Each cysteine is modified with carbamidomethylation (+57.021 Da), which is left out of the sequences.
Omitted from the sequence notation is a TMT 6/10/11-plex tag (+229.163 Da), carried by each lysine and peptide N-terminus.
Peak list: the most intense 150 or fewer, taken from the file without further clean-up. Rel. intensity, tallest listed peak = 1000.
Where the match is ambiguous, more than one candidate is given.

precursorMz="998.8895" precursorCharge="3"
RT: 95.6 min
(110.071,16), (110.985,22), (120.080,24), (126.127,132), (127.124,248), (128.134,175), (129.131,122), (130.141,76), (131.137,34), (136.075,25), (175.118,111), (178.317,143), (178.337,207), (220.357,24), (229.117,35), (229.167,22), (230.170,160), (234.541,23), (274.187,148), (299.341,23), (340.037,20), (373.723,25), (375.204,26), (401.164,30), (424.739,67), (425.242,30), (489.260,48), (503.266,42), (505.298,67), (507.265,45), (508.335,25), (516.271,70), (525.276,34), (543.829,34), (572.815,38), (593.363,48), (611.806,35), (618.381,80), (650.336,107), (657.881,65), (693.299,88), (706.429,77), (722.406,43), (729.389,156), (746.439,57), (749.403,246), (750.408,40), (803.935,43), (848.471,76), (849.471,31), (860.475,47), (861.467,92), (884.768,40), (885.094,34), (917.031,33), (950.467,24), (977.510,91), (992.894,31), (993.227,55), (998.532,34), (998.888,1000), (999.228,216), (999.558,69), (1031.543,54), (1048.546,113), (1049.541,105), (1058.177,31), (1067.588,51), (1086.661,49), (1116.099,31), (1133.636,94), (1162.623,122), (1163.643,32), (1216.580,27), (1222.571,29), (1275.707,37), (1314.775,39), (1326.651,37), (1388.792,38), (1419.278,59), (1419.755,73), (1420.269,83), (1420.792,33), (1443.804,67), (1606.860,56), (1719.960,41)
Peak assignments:
175.12 → y1
729.39 → y6
1086.66 → y7
543.83 → y7++
593.36 → y8++
1314.78 → y9
657.88 → y9++
1443.80 → y10
722.41 → y10++
1606.86 → y11
803.94 → y11++
1719.96 → y12
860.48 → y12++
917.03 → y13++
1067.59 → y16++
505.30 → b3
618.38 → b4
746.44 → b5
861.47 → b6
1162.62 → b9
1275.71 → b10
1388.79 → b11
1133.64 → b16++
1116.10 → y17-H2O++
1031.54 → b8-H2O
992.89 → precursor-H2O+++
998.89 → precursor+++
120.08 → imm F
136.08 → imm Y
230.17 → cleaved tag
126.13 → tag reporter
127.12 → tag reporter
128.13 → tag reporter
129.13 → tag reporter
130.14 → tag reporter
131.14 → tag reporter
993.23 → precursor-H2O+++ M+1
999.23 → precursor+++ M+1
999.56 → precursor+++ M+2
Interpretation: AGFIQDTSLILYEEVKPNLTER (99%)
Monoisotopic mass: 2993.6479 Da
Error: -0.4 ppm
Cleavages seen: 13 of 21
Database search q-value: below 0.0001
Protein match: Ubiquitin carboxyl-terminal hydrolase 7 (USP7, Q93009)
Protein's organism: Homo sapiens
Precursor neutral mass: 2993.647 Da
Order taken from the database: A1-F3, T7-L9, P17-E21

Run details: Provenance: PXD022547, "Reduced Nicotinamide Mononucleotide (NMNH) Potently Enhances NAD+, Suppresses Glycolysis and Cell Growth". Sample: Homo sapiens. Digested with trypsin. Instrument and fragmentation method: Orbitrap Fusion Lumos, HCD.